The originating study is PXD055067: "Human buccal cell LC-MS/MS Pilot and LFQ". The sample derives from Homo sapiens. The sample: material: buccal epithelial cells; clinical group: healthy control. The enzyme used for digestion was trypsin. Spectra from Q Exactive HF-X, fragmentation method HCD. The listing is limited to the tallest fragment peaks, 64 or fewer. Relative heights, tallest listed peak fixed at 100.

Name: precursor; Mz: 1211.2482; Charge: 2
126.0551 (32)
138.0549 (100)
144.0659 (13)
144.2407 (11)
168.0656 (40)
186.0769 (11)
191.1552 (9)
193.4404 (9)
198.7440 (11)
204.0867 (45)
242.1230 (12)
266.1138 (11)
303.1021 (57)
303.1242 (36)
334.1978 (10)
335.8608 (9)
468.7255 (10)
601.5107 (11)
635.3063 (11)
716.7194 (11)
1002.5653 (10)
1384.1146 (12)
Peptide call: no reliable match
Precursor neutral mass: 2420.482 Da